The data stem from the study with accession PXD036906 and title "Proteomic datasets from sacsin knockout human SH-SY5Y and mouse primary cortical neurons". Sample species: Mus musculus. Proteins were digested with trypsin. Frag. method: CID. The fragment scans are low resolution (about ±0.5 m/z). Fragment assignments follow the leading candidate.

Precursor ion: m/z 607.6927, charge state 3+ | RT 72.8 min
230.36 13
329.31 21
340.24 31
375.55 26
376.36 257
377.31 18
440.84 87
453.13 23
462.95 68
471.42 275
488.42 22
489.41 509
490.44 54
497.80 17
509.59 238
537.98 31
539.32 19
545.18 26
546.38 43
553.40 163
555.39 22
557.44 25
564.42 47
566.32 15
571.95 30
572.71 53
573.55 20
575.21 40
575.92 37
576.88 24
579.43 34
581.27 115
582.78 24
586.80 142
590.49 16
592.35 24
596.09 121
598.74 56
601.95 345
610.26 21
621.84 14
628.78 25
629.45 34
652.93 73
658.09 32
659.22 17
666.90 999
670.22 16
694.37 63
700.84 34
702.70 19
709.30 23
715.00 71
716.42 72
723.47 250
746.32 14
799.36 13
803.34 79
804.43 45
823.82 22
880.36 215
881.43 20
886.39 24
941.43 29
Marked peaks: 666.90 b10++ or y10++, 489.41 y2, 601.95 precursor-H2O+++, 471.42 y2-H2O, 376.36 y1, 553.40 y8++, 716.42 b4, 377.31 y1 iso1
Suggested sequence: [TMT6plex]-EMLIGSMLDLIK[TMT6plex]
Probability correct: 0.90
Elemental formula: C76[13C]8H147N15[15N]2O22S2
Calculated mass: 1820.0557 Da
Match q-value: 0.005
Stretches of unproven order: E1-I4, G5-L10